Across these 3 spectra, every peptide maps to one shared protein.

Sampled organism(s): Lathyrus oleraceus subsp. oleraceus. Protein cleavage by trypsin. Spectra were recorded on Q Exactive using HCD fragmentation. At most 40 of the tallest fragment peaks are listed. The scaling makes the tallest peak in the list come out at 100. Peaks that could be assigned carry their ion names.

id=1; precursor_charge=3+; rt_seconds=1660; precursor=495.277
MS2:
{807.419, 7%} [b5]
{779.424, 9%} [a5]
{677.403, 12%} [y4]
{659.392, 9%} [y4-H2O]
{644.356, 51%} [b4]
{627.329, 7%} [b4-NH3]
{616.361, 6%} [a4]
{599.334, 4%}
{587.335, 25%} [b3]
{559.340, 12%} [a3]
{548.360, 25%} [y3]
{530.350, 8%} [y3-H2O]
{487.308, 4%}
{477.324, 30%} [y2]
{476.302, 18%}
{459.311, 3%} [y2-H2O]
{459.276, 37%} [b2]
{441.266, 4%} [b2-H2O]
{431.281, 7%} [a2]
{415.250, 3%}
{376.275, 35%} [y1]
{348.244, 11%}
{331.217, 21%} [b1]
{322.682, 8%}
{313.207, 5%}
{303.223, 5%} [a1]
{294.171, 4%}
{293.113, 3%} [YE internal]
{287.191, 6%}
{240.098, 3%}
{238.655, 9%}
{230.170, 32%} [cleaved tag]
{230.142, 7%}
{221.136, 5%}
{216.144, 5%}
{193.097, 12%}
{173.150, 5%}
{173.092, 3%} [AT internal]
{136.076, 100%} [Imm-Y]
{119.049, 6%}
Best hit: [TMT6plex]-TQQGYEATK[TMT6plex], probability 99%

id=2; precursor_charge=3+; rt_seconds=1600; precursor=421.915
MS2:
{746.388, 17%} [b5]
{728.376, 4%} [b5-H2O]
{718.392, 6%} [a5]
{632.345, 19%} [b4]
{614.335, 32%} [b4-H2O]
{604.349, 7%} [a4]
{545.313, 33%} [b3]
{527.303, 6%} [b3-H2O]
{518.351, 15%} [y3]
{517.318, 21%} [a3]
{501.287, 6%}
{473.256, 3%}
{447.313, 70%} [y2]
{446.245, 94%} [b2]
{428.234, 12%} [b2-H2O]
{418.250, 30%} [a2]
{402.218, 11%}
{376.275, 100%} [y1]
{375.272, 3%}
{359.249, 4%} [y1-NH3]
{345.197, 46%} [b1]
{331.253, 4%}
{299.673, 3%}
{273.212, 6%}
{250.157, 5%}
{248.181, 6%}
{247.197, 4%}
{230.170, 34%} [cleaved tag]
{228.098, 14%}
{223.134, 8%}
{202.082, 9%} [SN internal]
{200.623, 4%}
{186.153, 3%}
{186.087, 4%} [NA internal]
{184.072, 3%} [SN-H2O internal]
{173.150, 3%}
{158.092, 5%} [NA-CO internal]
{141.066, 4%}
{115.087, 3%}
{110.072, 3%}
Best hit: [TMT6plex]-DTVSNAAK[TMT6plex], probability 99%

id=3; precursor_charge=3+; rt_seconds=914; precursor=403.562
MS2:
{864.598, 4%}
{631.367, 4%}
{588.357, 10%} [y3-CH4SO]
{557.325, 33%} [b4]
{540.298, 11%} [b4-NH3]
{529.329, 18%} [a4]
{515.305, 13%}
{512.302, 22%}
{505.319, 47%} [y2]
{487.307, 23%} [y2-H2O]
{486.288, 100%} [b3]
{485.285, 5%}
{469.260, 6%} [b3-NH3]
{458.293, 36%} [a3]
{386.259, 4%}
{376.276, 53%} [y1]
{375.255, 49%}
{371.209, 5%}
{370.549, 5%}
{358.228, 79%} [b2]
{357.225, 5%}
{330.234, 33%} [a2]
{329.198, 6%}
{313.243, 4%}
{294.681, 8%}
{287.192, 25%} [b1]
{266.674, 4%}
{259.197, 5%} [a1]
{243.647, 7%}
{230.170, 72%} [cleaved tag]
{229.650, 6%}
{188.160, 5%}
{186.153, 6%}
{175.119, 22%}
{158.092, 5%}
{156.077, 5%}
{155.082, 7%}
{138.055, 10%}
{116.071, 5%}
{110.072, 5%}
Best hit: [TMT6plex]-GAQAM[Oxidation]EK[TMT6plex], probability 99%

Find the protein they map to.
Seed biotin-containing protein SBP65 (KIW84_057599, A0A9D4X1H4, Pisum sativum).

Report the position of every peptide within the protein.
GAQAMEK (211-217), DTVSNAAK (271-278), TQQGYEATK (328-336).

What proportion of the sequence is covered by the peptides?
The peptides cover 24 of the 584 residues, i.e. 4%.